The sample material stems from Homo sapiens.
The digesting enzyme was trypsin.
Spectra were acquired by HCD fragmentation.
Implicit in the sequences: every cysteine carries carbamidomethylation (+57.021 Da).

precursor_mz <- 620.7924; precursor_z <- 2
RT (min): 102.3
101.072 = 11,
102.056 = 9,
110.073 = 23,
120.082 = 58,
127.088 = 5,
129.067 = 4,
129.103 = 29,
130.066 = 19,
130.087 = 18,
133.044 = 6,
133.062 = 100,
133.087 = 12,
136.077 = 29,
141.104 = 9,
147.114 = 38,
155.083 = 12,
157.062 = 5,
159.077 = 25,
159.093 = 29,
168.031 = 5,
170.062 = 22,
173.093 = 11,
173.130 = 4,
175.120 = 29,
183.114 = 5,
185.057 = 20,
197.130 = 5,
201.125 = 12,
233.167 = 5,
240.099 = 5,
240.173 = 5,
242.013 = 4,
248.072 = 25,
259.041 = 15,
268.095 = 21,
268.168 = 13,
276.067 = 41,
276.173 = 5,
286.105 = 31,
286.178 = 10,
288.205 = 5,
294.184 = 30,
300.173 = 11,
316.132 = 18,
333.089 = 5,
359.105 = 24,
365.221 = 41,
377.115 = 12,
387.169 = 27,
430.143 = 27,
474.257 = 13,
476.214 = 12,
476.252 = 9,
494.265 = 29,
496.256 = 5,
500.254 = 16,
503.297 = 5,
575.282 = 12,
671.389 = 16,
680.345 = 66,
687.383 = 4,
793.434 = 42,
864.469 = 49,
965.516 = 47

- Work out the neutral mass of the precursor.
  1239.570 Da [(m/z − 1.00728) × 2].

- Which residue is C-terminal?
  K (lysine).

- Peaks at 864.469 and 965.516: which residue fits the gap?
  The peaks are 101.047 apart, matching threonine (T) with residue mass 101.048.

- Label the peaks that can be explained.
  102.06 immonium E
120.08 immonium F
129.10 y1-H2O
130.09 y1-NH3
133.04 immonium C(cam)
147.11 y1
155.08 int TA-H2O
159.09 immonium W
173.09 int TA
248.07 a2
259.04 b2-NH3
268.17 int TAI-H2O
276.07 b2
276.17 y2-H2O
286.18 int TAI
294.18 y2
300.17 int IW
316.13 int WE
359.11 b3-H2O
365.22 y3
377.12 b3
387.17 int WEA
430.14 b4-H2O
474.26 y8-H2O++
476.25 y4-H2O
494.27 y4
500.25 int AIWE
680.35 y5
793.43 y6
864.47 y7
965.52 y8

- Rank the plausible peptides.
  N(+0.98)CTAIWEAFK
Confidence: high

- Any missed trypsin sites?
  The peptide contains none.

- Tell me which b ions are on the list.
  b2 and b3.

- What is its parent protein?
  ADP-ribosyl cyclase/cyclic ADP-ribose hydrolase 2 (BST1, Q10588), residues 66 to 75.